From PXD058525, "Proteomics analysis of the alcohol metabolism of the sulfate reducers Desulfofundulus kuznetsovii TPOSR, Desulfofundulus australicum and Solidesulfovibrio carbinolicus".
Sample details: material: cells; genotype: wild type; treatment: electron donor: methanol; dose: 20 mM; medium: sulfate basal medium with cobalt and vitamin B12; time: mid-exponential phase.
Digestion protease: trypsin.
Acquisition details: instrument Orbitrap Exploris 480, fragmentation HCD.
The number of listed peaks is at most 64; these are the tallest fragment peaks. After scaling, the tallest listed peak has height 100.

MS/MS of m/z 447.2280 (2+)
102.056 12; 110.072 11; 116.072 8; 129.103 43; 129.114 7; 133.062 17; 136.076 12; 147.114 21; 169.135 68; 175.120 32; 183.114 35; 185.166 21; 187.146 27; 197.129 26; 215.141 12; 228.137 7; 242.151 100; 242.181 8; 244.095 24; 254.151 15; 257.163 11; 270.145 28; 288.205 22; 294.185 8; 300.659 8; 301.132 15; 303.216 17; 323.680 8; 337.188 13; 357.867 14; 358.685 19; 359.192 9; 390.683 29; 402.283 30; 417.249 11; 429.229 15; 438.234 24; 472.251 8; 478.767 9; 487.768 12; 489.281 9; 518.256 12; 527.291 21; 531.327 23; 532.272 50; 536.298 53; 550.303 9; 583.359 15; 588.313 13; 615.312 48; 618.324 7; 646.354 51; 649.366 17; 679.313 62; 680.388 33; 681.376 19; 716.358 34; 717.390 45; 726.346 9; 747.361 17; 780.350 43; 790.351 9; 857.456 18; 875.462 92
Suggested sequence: LTM(+15.99)DEIR
How sure: almost certain
Competing matches: n/a
PTMs: oxidation on M3 | Cleavages seen: 6 of 6 | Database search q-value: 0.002 | Observed mass: 892.441 Da | Order not shown by the fragments: none
Assignments:
102.056 12 E immonium; 110.072 11 ?; 116.072 8 ?; 129.103 43 ?; 129.114 7 R immonium; 133.062 17 ?; 136.076 12 ?; 147.114 21 ?; 169.135 68 ?; 175.120 32 y(1); 183.114 35 ?; 185.166 21 ?; 187.146 27 a(2); 197.129 26 b(2)-H2O; 215.141 12 b(2); 228.137 7 ?; 242.151 100 ?; 242.181 8 ?; 244.095 24 ?; 254.151 15 ?; 257.163 11 ?; 270.145 28 ?; 288.205 22 y(2); 294.185 8 ?; 300.659 8 ?; 301.132 15 ?; 303.216 17 ?; 323.680 8 ?; 337.188 13 ?; 357.867 14 ?; 358.685 19 y(6)-CH4SO^2; 359.192 9 ?; 390.683 29 y(6)^2; 402.283 30 ?; 417.249 11 y(3); 429.229 15 ?; 438.234 24 ?; 472.251 8 ?; 478.767 9 ?; 487.768 12 ?; 489.281 9 ?; 518.256 12 ?; 527.291 21 ?; 531.327 23 ?; 532.272 50 y(4); 536.298 53 ?; 550.303 9 ?; 583.359 15 ?; 588.313 13 ?; 615.312 48 y(5)-CH4SO; 618.324 7 ?; 646.354 51 ?; 649.366 17 ?; 679.313 62 y(5); 680.388 33 ?; 681.376 19 ?; 716.358 34 y(6)-CH4SO; 717.390 45 ?; 726.346 9 ?; 747.361 17 ?; 780.350 43 ?; 790.351 9 ?; 857.456 18 ?; 875.462 92 ?